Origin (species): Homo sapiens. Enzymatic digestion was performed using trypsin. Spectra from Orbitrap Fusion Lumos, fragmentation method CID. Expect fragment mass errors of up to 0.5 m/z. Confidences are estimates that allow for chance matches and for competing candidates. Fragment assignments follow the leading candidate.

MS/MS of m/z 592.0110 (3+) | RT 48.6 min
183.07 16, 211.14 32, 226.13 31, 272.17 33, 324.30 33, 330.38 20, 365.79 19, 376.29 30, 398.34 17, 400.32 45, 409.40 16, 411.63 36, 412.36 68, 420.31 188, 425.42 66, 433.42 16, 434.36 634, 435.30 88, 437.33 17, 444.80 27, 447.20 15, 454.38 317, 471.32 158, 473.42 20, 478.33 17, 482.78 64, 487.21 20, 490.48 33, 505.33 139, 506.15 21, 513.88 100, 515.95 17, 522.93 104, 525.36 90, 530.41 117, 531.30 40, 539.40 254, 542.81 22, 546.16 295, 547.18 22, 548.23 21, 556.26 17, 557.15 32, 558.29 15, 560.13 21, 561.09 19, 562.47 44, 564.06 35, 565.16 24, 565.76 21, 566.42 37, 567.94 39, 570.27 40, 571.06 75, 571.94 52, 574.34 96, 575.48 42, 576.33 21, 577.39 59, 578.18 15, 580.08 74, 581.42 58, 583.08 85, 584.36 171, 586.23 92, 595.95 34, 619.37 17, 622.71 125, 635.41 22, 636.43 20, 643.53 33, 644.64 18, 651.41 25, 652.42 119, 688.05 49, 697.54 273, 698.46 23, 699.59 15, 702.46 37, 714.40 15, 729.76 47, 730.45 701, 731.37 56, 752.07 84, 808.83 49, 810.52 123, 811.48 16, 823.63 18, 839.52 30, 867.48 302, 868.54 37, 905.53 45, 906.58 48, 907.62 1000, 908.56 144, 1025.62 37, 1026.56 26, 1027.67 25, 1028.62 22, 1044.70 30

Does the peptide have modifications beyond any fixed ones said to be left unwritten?
Yep: a TMT 6/10/11-plex tag on the N-terminus.

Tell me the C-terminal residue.
R = arginine.

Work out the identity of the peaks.
mz,ion
272.17,y2+
400.32,y3+
471.32,y4+
584.36,y5+
697.54,y6+
810.52,y7+
907.62,y8+
454.38,y8++
1044.70,y9+
522.93,y9++
635.41,y11++
505.33,b3+
730.45,b5+
867.48,b6+
434.36,b6++
482.78,b7++
539.40,b8++
595.95,b9++
652.42,b10++
688.05,b11++
752.07,b12++
566.42,y5-H2O+
530.41,b8-H2O++
376.29,a2+
574.34,a4+
586.23,p-H2O+++
506.15,b3+ M+1
698.46,y6+ M+1
731.37,b5+ M+1
811.48,y7+ M+1
868.54,b6+ M+1
908.56,y8+ M+1

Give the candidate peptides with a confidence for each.
[TMT6plex]-SSTPQHPLLLAQPR
Conf.: confident

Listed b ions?
b3, b5, b6, b7, b8, b9, b10, b11 and b12.

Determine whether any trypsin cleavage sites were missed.
Missed sites: 0.